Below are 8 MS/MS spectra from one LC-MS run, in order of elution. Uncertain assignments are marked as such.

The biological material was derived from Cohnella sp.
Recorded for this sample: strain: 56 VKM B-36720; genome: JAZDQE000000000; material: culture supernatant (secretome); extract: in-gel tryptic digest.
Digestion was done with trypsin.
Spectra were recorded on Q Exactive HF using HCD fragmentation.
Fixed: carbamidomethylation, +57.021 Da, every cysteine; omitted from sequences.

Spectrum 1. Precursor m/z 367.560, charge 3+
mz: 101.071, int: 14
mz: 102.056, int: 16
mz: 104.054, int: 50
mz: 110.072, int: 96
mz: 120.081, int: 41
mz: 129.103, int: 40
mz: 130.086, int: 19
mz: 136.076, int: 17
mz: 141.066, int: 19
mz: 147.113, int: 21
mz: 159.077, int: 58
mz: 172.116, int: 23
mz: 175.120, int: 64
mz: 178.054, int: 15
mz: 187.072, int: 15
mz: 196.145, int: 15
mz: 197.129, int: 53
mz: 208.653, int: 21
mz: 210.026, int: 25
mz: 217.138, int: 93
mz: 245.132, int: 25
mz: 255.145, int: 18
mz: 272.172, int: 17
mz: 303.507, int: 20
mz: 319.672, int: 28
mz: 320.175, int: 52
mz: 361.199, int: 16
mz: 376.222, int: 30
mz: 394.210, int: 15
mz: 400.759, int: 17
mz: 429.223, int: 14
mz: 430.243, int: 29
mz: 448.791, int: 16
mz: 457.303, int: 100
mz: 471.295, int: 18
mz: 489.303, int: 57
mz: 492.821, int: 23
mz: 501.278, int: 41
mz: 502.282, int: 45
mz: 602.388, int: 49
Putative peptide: DALRVELKR isolated at M+1, probability 0.99
Modifications: none; Calculated mass: 1098.6509 Da; Bond coverage: 5 of 8; Precursor neutral mass: 1099.658 Da (M+1 peak)
Interpreted peaks:
mz: 101.071, int: 14 ?
mz: 102.056, int: 16 imm. E
mz: 104.054, int: 50 ?
mz: 110.072, int: 96 ?
mz: 120.081, int: 41 ?
mz: 129.103, int: 40 ?
mz: 130.086, int: 19 ?
mz: 136.076, int: 17 ?
mz: 141.066, int: 19 ?
mz: 147.113, int: 21 ?
mz: 159.077, int: 58 a2
mz: 172.116, int: 23 ?
mz: 175.120, int: 64 y1
mz: 178.054, int: 15 ?
mz: 187.072, int: 15 b2
mz: 196.145, int: 15 ?
mz: 197.129, int: 53 ?
mz: 208.653, int: 21 y3 2+
mz: 210.026, int: 25 ?
mz: 217.138, int: 93 ?
mz: 245.132, int: 25 ?
mz: 255.145, int: 18 ?
mz: 272.172, int: 17 ?
mz: 303.507, int: 20 ?
mz: 319.672, int: 28 ?
mz: 320.175, int: 52 ?
mz: 361.199, int: 16 ?
mz: 376.222, int: 30 ?
mz: 394.210, int: 15 ?
mz: 400.759, int: 17 y6 2+
mz: 429.223, int: 14 ?
mz: 430.243, int: 29 ?
mz: 448.791, int: 16 y7-NH3 2+
mz: 457.303, int: 100 y7 2+
mz: 471.295, int: 18 ?
mz: 489.303, int: 57 ?
mz: 492.821, int: 23 y8 2+
mz: 501.278, int: 41 ?
mz: 502.282, int: 45 ?
mz: 602.388, int: 49 ?

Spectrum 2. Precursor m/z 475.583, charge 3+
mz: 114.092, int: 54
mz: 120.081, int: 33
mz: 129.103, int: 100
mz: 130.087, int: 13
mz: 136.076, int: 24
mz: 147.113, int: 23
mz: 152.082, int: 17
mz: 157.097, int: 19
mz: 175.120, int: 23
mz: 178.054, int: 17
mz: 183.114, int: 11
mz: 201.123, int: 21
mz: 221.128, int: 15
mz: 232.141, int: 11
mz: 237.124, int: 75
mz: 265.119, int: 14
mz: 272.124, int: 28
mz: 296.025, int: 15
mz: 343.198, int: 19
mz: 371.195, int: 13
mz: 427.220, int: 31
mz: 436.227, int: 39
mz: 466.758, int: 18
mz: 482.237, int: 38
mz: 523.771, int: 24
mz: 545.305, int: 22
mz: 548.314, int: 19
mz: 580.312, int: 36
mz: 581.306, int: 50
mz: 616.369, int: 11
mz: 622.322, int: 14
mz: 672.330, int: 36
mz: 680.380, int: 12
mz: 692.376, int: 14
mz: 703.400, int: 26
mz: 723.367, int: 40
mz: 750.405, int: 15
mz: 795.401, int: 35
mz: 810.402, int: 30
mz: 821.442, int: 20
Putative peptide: TYLM[+15.9949]VKPDGVER isolated at M+1, probability 0.70; else something unlisted, probability 0.30
Precursor neutral mass: 1423.727 Da (M+1 peak)
Interpreted peaks:
mz: 114.092, int: 54 ?
mz: 120.081, int: 33 ?
mz: 129.103, int: 100 ?
mz: 130.087, int: 13 ?
mz: 136.076, int: 24 imm. Y
mz: 147.113, int: 23 ?
mz: 152.082, int: 17 ?
mz: 157.097, int: 19 ?
mz: 175.120, int: 23 y1
mz: 178.054, int: 17 ?
mz: 183.114, int: 11 ?
mz: 201.123, int: 21 ?
mz: 221.128, int: 15 ?
mz: 232.141, int: 11 ?
mz: 237.124, int: 75 a2
mz: 265.119, int: 14 b2
mz: 272.124, int: 28 DGV internal
mz: 296.025, int: 15 ?
mz: 343.198, int: 19 ?
mz: 371.195, int: 13 ?
mz: 427.220, int: 31 ?
mz: 436.227, int: 39 ?
mz: 466.758, int: 18 ?
mz: 482.237, int: 38 ?
mz: 523.771, int: 24 y9 2+
mz: 545.305, int: 22 ?
mz: 548.314, int: 19 y10-CH4SO 2+
mz: 580.312, int: 36 y10 2+
mz: 581.306, int: 50 ?
mz: 616.369, int: 11 ?
mz: 622.322, int: 14 ?
mz: 672.330, int: 36 y6
mz: 680.380, int: 12 ?
mz: 692.376, int: 14 ?
mz: 703.400, int: 26 ?
mz: 723.367, int: 40 ?
mz: 750.405, int: 15 ?
mz: 795.401, int: 35 ?
mz: 810.402, int: 30 ?
mz: 821.442, int: 20 ?

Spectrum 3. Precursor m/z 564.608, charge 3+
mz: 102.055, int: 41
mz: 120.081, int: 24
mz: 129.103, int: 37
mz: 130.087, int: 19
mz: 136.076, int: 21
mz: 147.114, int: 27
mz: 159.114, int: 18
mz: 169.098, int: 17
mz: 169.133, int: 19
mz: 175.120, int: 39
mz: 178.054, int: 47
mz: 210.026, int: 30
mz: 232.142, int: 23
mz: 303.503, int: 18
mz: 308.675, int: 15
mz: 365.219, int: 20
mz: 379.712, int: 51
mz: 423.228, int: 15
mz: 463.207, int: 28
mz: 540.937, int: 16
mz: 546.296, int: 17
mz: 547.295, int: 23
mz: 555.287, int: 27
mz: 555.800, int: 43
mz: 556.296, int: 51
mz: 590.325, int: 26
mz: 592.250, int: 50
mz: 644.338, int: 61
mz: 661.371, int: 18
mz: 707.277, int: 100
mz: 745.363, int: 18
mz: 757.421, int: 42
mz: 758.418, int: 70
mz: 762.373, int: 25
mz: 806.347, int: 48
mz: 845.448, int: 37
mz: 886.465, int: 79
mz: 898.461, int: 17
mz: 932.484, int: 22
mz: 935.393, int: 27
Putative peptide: unidentified
Precursor neutral mass: 1690.802 Da

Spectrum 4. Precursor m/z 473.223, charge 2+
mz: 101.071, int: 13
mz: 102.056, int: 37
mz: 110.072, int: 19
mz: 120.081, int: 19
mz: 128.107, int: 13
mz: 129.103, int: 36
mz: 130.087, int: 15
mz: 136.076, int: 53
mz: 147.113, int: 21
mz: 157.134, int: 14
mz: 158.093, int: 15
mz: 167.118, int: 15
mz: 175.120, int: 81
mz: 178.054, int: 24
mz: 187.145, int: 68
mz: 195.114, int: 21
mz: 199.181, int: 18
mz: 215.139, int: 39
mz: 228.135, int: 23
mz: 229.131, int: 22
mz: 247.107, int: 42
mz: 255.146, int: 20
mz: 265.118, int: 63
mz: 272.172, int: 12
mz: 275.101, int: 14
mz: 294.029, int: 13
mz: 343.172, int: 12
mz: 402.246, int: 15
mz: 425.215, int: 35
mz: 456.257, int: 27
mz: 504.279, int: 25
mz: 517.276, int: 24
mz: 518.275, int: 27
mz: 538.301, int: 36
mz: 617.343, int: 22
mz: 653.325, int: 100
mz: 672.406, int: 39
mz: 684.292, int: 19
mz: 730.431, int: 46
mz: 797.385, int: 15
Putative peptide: [+42.0106]-SYDIYSR, probability 0.90
Modifications: acetylation on the N-terminus; Calculated mass: 944.4240 Da; Bond coverage: 5 of 6; Precursor neutral mass: 944.431 Da
Interpreted peaks:
mz: 101.071, int: 13 ?
mz: 102.056, int: 37 a1
mz: 110.072, int: 19 ?
mz: 120.081, int: 19 ?
mz: 128.107, int: 13 ?
mz: 129.103, int: 36 ?
mz: 130.087, int: 15 ?
mz: 136.076, int: 53 imm. Y
mz: 147.113, int: 21 ?
mz: 157.134, int: 14 ?
mz: 158.093, int: 15 y1-NH3
mz: 167.118, int: 15 ?
mz: 175.120, int: 81 y1
mz: 178.054, int: 24 ?
mz: 187.145, int: 68 ?
mz: 195.114, int: 21 ?
mz: 199.181, int: 18 ?
mz: 215.139, int: 39 ?
mz: 228.135, int: 23 ?
mz: 229.131, int: 22 ?
mz: 247.107, int: 42 ?
mz: 255.146, int: 20 ?
mz: 265.118, int: 63 a2
mz: 272.172, int: 12 ?
mz: 275.101, int: 14 b2-H2O
mz: 294.029, int: 13 ?
mz: 343.172, int: 12 ?
mz: 402.246, int: 15 ?
mz: 425.215, int: 35 y3
mz: 456.257, int: 27 ?
mz: 504.279, int: 25 ?
mz: 517.276, int: 24 ?
mz: 518.275, int: 27 ?
mz: 538.301, int: 36 y4
mz: 617.343, int: 22 ?
mz: 653.325, int: 100 y5
mz: 672.406, int: 39 ?
mz: 684.292, int: 19 b5
mz: 730.431, int: 46 ?
mz: 797.385, int: 15 ?

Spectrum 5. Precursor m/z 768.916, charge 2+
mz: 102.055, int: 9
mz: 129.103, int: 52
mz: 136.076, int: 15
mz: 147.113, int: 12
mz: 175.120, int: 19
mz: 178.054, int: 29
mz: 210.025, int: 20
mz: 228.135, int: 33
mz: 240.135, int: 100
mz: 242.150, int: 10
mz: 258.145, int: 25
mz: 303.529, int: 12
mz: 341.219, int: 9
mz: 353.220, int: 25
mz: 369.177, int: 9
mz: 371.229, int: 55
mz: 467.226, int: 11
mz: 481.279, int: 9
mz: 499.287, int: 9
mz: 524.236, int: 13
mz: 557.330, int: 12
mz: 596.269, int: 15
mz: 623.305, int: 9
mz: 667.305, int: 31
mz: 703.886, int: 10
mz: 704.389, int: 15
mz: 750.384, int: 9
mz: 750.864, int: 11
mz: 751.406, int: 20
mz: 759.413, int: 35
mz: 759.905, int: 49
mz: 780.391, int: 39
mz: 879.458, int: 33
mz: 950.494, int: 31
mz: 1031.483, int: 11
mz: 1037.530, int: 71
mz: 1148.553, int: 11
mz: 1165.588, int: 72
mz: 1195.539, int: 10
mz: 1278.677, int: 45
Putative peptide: EKIQSAVLAEYER isolated at M+1, probability 0.99
Modifications: none; Calculated mass: 1534.7991 Da; Bond coverage: 11 of 12; Precursor neutral mass: 1535.817 Da (M+1 peak)
Interpreted peaks:
mz: 102.055, int: 9 a1
mz: 129.103, int: 52 ?
mz: 136.076, int: 15 imm. Y
mz: 147.113, int: 12 ?
mz: 175.120, int: 19 y1
mz: 178.054, int: 29 ?
mz: 210.025, int: 20 ?
mz: 228.135, int: 33 ?
mz: 240.135, int: 100 b2-H2O
mz: 242.150, int: 10 IQ internal
mz: 258.145, int: 25 b2
mz: 303.529, int: 12 ?
mz: 341.219, int: 9 ?
mz: 353.220, int: 25 b3-H2O
mz: 369.177, int: 9 ?
mz: 371.229, int: 55 b3
mz: 467.226, int: 11 y3
mz: 481.279, int: 9 b4-H2O
mz: 499.287, int: 9 b4
mz: 524.236, int: 13 ?
mz: 557.330, int: 12 ?
mz: 596.269, int: 15 y4
mz: 623.305, int: 9 ?
mz: 667.305, int: 31 y5
mz: 703.886, int: 10 y12 2+
mz: 704.389, int: 15 y12 2+ 13C
mz: 750.384, int: 9 ?
mz: 750.864, int: 11 ?
mz: 751.406, int: 20 ?
mz: 759.413, int: 35 ?
mz: 759.905, int: 49 ?
mz: 780.391, int: 39 y6
mz: 879.458, int: 33 y7
mz: 950.494, int: 31 y8
mz: 1031.483, int: 11 ?
mz: 1037.530, int: 71 y9
mz: 1148.553, int: 11 y10-NH3
mz: 1165.588, int: 72 y10
mz: 1195.539, int: 10 ?
mz: 1278.677, int: 45 y11

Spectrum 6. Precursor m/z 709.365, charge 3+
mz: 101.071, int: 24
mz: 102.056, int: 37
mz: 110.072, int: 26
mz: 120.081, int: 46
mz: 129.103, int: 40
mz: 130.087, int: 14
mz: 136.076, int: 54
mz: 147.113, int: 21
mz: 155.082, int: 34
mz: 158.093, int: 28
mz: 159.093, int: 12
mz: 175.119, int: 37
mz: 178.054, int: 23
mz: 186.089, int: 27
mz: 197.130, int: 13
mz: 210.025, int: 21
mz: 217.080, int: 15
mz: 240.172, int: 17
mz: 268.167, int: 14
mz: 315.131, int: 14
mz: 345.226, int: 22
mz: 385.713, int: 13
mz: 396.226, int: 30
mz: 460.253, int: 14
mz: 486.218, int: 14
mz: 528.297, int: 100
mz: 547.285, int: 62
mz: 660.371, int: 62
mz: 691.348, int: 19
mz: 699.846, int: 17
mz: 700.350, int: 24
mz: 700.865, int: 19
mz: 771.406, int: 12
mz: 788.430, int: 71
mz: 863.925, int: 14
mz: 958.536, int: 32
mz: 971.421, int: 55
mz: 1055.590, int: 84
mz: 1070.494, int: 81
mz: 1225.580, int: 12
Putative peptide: NAEYLHNEVPGIQLSDAVR isolated at M+1, probability 0.99
Modifications: none; Calculated mass: 2124.0600 Da; Bond coverage: 11 of 18; Precursor neutral mass: 2125.073 Da (M+1 peak)
Interpreted peaks:
mz: 101.071, int: 24 imm. Q
mz: 102.056, int: 37 imm. E
mz: 110.072, int: 26 imm. H
mz: 120.081, int: 46 ?
mz: 129.103, int: 40 ?
mz: 130.087, int: 14 ?
mz: 136.076, int: 54 imm. Y
mz: 147.113, int: 21 ?
mz: 155.082, int: 34 PG internal
mz: 158.093, int: 28 a2
mz: 159.093, int: 12 ?
mz: 175.119, int: 37 y1
mz: 178.054, int: 23 ?
mz: 186.089, int: 27 b2
mz: 197.130, int: 13 VP internal
mz: 210.025, int: 21 ?
mz: 217.080, int: 15 ?
mz: 240.172, int: 17 ?
mz: 268.167, int: 14 PGI internal
mz: 315.131, int: 14 b3
mz: 345.226, int: 22 y3
mz: 385.713, int: 13 y7-H2O 2+
mz: 396.226, int: 30 PGIQ internal
mz: 460.253, int: 14 y4
mz: 486.218, int: 14 b8 2+
mz: 528.297, int: 100 y10 2+
mz: 547.285, int: 62 y5
mz: 660.371, int: 62 y6
mz: 691.348, int: 19 ?
mz: 699.846, int: 17 ?
mz: 700.350, int: 24 ?
mz: 700.865, int: 19 ?
mz: 771.406, int: 12 y7-NH3
mz: 788.430, int: 71 y7
mz: 863.925, int: 14 ?
mz: 958.536, int: 32 y9
mz: 971.421, int: 55 b8
mz: 1055.590, int: 84 y10
mz: 1070.494, int: 81 b9
mz: 1225.580, int: 12 ?

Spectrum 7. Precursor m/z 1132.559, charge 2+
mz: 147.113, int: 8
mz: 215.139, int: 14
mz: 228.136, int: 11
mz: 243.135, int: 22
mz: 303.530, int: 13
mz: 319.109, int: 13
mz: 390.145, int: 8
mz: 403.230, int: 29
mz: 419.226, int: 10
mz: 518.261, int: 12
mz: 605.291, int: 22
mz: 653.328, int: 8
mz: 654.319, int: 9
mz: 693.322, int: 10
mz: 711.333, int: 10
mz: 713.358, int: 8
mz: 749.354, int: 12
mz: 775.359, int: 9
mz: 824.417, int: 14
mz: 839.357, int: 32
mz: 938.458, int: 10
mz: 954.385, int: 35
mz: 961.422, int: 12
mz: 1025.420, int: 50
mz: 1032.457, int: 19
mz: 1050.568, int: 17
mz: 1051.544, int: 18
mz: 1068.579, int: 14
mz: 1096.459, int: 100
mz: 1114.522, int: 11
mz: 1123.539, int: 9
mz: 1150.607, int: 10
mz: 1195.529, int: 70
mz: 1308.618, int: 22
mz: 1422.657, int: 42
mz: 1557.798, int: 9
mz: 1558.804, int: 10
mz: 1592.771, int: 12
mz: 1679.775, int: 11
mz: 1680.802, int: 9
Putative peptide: EILNNSGLNIVAADSM[+15.9949]SDGAQK isolated at M+1, probability 0.95
Modifications: oxidation on M16; Calculated mass: 2262.0798 Da; Bond coverage: 13 of 21; Precursor neutral mass: 2263.103 Da (M+1 peak)
Interpreted peaks:
mz: 147.113, int: 8 y1
mz: 215.139, int: 14 a2
mz: 228.136, int: 11 LN internal
mz: 243.135, int: 22 b2
mz: 303.530, int: 13 ?
mz: 319.109, int: 13 ?
mz: 390.145, int: 8 ?
mz: 403.230, int: 29 y4
mz: 419.226, int: 10 ?
mz: 518.261, int: 12 y5
mz: 605.291, int: 22 y6
mz: 653.328, int: 8 b6-H2O
mz: 654.319, int: 9 ?
mz: 693.322, int: 10 ?
mz: 711.333, int: 10 b7-NH3
mz: 713.358, int: 8 ?
mz: 749.354, int: 12 ?
mz: 775.359, int: 9 y8-CH4SO
mz: 824.417, int: 14 b8-NH3
mz: 839.357, int: 32 y8
mz: 938.458, int: 10 b9-NH3
mz: 954.385, int: 35 y9
mz: 961.422, int: 12 y10-CH4SO
mz: 1025.420, int: 50 y10
mz: 1032.457, int: 19 y11-CH4SO
mz: 1050.568, int: 17 b10-H2O
mz: 1051.544, int: 18 b10-NH3
mz: 1068.579, int: 14 b10
mz: 1096.459, int: 100 y11
mz: 1114.522, int: 11 ?
mz: 1123.539, int: 9 precursor-NH3 2+
mz: 1150.607, int: 10 b11-NH3
mz: 1195.529, int: 70 y12
mz: 1308.618, int: 22 y13
mz: 1422.657, int: 42 y14
mz: 1557.798, int: 9 ?
mz: 1558.804, int: 10 ?
mz: 1592.771, int: 12 y16
mz: 1679.775, int: 11 ?
mz: 1680.802, int: 9 ?

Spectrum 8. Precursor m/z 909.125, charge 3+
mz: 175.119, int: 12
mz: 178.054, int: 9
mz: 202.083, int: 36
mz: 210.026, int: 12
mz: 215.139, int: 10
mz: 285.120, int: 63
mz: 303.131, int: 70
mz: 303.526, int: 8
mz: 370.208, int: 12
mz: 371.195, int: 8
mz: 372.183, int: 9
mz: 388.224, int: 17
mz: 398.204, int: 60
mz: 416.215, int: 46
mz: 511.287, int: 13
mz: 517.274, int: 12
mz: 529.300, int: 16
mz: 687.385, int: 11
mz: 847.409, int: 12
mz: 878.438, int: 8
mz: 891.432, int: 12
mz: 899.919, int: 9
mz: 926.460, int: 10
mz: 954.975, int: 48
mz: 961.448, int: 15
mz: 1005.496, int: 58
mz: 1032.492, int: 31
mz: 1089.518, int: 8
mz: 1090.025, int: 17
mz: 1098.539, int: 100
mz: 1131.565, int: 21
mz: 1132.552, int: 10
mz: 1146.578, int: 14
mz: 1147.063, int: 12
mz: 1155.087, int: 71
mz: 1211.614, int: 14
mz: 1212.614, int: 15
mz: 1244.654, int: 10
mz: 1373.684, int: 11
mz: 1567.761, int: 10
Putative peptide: SNTIIWTGGVQGHEIVANCGIEVNR isolated at M+1, probability 0.99
Modifications: only the fixed ones; Calculated mass: 2723.3449 Da; Bond coverage: 18 of 24; Precursor neutral mass: 2724.353 Da (M+1 peak)
Interpreted peaks:
mz: 175.119, int: 12 y1
mz: 178.054, int: 9 ?
mz: 202.083, int: 36 b2
mz: 210.026, int: 12 ?
mz: 215.139, int: 10 TI internal
mz: 285.120, int: 63 b3-H2O
mz: 303.131, int: 70 b3
mz: 303.526, int: 8 ?
mz: 370.208, int: 12 ?
mz: 371.195, int: 8 ?
mz: 372.183, int: 9 ?
mz: 388.224, int: 17 y3
mz: 398.204, int: 60 b4-H2O
mz: 416.215, int: 46 b4
mz: 511.287, int: 13 b5-H2O
mz: 517.274, int: 12 y4
mz: 529.300, int: 16 b5
mz: 687.385, int: 11 y6
mz: 847.409, int: 12 y7
mz: 878.438, int: 8 ?
mz: 891.432, int: 12 ?
mz: 899.919, int: 9 ?
mz: 926.460, int: 10 y17 2+
mz: 954.975, int: 48 y18 2+
mz: 961.448, int: 15 y8
mz: 1005.496, int: 58 y19 2+
mz: 1032.492, int: 31 y9
mz: 1089.518, int: 8 y20-H2O 2+
mz: 1090.025, int: 17 y20-NH3 2+
mz: 1098.539, int: 100 y20 2+
mz: 1131.565, int: 21 y10
mz: 1132.552, int: 10 ?
mz: 1146.578, int: 14 y21-NH3 2+
mz: 1147.063, int: 12 ?
mz: 1155.087, int: 71 y21 2+
mz: 1211.614, int: 14 y22 2+
mz: 1212.614, int: 15 ?
mz: 1244.654, int: 10 y11
mz: 1373.684, int: 11 y12
mz: 1567.761, int: 10 y14